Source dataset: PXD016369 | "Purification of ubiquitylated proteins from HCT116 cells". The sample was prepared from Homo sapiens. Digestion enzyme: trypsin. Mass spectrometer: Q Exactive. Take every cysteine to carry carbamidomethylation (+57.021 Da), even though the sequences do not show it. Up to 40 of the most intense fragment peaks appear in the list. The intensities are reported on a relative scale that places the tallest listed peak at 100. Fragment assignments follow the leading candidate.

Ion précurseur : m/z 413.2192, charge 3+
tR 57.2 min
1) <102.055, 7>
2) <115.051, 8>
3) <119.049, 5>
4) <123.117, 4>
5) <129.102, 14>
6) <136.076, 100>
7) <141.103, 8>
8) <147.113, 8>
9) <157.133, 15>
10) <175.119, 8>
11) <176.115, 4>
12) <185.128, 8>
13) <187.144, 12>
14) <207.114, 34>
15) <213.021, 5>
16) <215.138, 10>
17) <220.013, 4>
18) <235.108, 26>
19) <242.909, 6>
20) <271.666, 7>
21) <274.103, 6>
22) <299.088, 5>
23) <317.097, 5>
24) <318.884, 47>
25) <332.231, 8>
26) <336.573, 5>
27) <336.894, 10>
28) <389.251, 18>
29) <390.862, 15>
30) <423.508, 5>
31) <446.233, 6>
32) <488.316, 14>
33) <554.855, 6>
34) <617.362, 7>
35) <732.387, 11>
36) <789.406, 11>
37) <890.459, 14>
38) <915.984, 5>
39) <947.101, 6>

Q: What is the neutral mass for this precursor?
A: M = (m/z − 1.00728) × 3 = 1236.636 Da.

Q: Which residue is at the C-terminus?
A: Lysine, i.e. K.

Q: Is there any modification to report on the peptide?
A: Yes. Modification list: a diglycine remnant of ubiquitin on K9.

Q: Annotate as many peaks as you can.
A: y1 147.113 | y2 389.251 | y3 488.316 | y4 617.362 | y5 732.387 | y6 789.406 | y7 890.459 | b2 235.108 | y1-H2O 129.102 | a2 207.114 | int(AL-CO) 157.133 | int(AL) 185.128 | int(LT-CO) 187.144 | int(LT) 215.138 | int(TGD) 274.103 | E immonium 102.055 | Y immonium 136.076

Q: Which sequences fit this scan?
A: YALTGDEVK(gg)K
Confidence: confident

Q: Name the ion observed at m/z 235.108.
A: The peak at m/z 235.108 is b2: the first 2 residues (YA), charge 1+.

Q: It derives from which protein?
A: Small ribosomal subunit protein eS4, X isoform (RPS4X, P62701), residues 54 to 63; it is shared, with other genes numbering 2.

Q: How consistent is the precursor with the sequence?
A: With a calculated m/z of 413.2189, the error comes to +0.6 ppm.